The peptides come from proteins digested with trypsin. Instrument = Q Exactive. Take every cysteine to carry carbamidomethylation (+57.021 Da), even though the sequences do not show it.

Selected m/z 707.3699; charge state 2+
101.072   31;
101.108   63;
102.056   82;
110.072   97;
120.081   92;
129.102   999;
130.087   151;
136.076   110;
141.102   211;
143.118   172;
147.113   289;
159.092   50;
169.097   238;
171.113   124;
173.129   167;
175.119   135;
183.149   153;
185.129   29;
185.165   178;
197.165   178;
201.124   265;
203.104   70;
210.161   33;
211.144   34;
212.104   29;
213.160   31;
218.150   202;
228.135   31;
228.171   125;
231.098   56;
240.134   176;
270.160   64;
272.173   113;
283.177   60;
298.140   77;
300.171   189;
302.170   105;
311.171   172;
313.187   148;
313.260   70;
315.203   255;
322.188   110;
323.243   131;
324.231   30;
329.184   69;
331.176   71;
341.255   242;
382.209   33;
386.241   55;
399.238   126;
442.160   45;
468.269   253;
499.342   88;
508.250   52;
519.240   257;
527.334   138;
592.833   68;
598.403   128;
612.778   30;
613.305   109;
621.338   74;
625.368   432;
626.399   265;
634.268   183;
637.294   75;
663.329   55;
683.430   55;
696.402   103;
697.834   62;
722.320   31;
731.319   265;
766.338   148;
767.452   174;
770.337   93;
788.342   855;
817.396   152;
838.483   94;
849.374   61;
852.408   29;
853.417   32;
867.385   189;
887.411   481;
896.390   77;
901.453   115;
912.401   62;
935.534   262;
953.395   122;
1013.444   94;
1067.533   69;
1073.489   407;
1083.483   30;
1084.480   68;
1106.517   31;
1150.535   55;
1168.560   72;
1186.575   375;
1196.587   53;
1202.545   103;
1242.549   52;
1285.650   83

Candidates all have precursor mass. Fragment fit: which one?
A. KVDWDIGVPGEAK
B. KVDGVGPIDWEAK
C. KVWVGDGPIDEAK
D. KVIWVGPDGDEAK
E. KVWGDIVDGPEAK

Answer: D (KVIWVGPDGDEAK).

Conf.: secure, 99%
Labelled peaks: a1 at 101.11, imm. E at 102.06, y1-H2O at 129.10, y1-NH3 at 130.09, y1 at 147.11, imm. W at 159.09, y2-NH3 at 201.12, b2-H2O at 210.16, b2-NH3 at 211.14, y2 at 218.15, b2 at 228.17, a3 at 313.26, b3-H2O at 323.24, b3-NH3 at 324.23, y3-H2O at 329.18, b3 at 341.26, internal-VIW at 399.24, a4 at 499.34, y5 at 519.24, b4 at 527.33, a5 at 598.40, b5 at 626.40, y6 at 634.27, b6 at 683.43, y7 at 731.32, y8-H2O at 770.34, y8 at 788.34, y9 at 887.41, y10 at 1073.49, y11-H2O at 1168.56, y11 at 1186.58, b11 at 1196.59, y12 at 1285.65